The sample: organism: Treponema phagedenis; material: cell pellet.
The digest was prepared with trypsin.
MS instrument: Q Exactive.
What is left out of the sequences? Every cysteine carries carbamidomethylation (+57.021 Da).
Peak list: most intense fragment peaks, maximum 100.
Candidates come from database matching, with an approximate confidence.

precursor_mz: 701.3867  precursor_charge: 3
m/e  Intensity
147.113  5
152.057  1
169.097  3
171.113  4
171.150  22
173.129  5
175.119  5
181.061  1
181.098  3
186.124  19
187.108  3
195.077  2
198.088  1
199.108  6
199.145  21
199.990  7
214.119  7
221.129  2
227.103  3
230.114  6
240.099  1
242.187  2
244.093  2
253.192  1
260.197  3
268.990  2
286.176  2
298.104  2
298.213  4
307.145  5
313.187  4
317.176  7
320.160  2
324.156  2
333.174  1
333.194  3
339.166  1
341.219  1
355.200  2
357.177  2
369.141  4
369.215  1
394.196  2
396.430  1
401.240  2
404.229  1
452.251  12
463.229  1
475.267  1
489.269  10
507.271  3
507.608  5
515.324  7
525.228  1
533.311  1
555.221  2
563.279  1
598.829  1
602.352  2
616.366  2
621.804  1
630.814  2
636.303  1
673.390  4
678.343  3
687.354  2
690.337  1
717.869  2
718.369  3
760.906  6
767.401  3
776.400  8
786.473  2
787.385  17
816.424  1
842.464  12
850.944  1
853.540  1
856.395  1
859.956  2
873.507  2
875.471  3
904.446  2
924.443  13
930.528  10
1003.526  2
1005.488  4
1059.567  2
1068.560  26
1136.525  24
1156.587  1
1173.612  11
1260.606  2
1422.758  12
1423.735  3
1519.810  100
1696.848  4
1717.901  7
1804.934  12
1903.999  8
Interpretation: VVVSPTPPEKPEPETPSAIK, probability 99%
Mass error: +3.6 ppm
Matched intensity: 52%
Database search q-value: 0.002
Peptide ends: one end was not made by the enzyme
Residues whose order the peaks leave open: P5-T6, P8-E9, P11-E12, P13-E14, P16-A18
Peak annotations:
147.113 → y1
260.197 → y2
515.324 → y5
616.366 → y6
842.464 → y8
1068.560 → y10
598.829 → y11^2+
1422.758 → y13
1519.810 → y14
1717.901 → y16
1804.934 → y17
1903.999 → y18
199.145 → b2
298.213 → b3
242.187 → y2-H2O
401.240 → y4-NH3
850.944 → y16-NH3^2+
171.150 → a2
169.097 → int. VS-H2O
171.113 → int. PT-CO
181.098 → int. PT-H2O
187.108 → int. VS
199.108 → int. PT
227.103 → int. PE
286.176 → int. VVS
324.156 → int. PPE
355.200 → int. PEK
357.177 → int. TPSA
369.215 → int. PSAI
452.251 → int. PPEK
678.343 → int. PPEKPE